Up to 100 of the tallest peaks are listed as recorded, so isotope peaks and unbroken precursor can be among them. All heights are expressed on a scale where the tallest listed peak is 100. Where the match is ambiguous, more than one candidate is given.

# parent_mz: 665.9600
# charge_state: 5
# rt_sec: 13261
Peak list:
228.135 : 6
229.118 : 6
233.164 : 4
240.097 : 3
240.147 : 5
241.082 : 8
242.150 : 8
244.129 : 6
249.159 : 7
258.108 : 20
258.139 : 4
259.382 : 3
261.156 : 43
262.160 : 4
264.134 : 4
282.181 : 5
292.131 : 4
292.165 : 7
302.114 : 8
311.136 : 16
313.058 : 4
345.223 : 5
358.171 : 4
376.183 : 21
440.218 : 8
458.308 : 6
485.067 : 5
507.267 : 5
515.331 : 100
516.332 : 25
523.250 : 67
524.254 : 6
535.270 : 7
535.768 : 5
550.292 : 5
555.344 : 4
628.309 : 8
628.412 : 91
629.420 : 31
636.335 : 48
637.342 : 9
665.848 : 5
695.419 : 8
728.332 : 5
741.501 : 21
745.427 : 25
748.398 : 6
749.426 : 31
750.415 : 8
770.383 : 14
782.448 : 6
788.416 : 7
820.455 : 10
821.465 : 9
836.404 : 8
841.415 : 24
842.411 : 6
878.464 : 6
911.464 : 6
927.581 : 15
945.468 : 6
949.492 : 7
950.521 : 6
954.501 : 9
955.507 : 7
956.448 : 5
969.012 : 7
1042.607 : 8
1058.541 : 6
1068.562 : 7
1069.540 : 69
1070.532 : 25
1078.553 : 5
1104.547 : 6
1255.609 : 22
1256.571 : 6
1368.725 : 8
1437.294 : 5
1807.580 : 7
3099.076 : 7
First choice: SIVDYKPNLDLLEQQHQLIQEALIFDNK at M+1
Reliability: toss-up, 60%
Runners-up: SIVDYKPNLDLLEQQHQLIQ(+0.98)EALIFDNK (long shot, 10%); SIVDYKPN(+0.98)LDLLEQQHQLIQEALIFDNK (long shot, 5%); SIVDYKPNLDLLEQQHQ(+0.98)LIQEALIFDNK (long shot, 5%)
Neutral mass: 3324.764 Da (M+1 peak)
Fragment assignments for the leading candidate:
261.16 → y2
376.18 → y3
523.25 → y4
636.34 → y5
749.43 → y6
820.46 → y7
949.49 → y8
244.13 → y2-NH3
358.17 → y3-H2O
282.18 → b3-H2O
507.27 → b9-NH3^2
262.16 → y2+i
524.25 → y4+i
637.34 → y5+i
821.47 → y7+i

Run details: Sample from Homo sapiens. Sample conditions: material: colon mucosa biopsy (sigmoid); clinical group: healthy control; method: nanoLC C18, Q Exactive Plus, positive DDA, label-free. Digested with trypsin. The method of fragmentation was HCD.